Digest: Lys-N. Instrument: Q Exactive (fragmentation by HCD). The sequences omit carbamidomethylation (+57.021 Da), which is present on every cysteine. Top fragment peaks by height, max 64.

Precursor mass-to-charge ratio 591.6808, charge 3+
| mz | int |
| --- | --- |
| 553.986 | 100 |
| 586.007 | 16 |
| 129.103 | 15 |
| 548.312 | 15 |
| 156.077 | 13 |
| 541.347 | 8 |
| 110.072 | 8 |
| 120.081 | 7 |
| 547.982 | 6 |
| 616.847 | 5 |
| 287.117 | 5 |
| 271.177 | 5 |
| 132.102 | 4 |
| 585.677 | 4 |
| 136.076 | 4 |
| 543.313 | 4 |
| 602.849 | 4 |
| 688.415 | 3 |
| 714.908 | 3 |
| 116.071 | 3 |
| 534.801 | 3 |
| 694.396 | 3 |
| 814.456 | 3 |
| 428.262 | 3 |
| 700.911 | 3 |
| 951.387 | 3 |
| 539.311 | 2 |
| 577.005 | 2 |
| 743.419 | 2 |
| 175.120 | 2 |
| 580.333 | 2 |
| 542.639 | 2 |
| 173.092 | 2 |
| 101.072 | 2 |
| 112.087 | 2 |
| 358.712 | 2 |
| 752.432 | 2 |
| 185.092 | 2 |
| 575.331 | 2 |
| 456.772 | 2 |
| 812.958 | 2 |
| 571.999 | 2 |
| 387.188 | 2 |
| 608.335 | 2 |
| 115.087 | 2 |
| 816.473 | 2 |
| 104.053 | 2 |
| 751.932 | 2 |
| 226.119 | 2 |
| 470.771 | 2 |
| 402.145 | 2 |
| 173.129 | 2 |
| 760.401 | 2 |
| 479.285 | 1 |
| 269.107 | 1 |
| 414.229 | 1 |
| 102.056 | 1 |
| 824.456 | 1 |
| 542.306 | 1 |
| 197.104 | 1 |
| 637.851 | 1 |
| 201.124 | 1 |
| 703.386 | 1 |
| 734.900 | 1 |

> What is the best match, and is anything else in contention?
#1 KTRSSRAGLQFPVGRI	very strong, 99%

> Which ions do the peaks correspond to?
132.102 = y1, 541.347 = y5, 271.177 = y5++, 688.415 = y6, 816.473 = y7, 694.396 = y13++, 358.712 = b6++, 479.285 = b9++, 543.313 = b10++, 616.847 = b11++, 714.908 = b13++, 743.419 = b14++, 456.772 = y8-NH3++, 814.456 = y15-NH3++, 542.306 = b5-H2O, 414.229 = b8-NH3++, 470.771 = b9-NH3++, 534.801 = b10-NH3++, 608.335 = b11-NH3++, 734.900 = b14-NH3++, 812.958 = b15-NH3++, 585.677 = precursor-H2O+++, 586.007 = precursor-NH3+++, 101.072 = Q immonium, 112.087 = R-NH3 immonium, 120.081 = F immonium

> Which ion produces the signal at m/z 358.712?
The identity of the m/z 358.712 peak is b6++: the first 6 residues (KTRSSR), charge 2+.

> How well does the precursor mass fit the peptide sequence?
Calculation gives m/z 591.6796, hence an error of +2.0 ppm.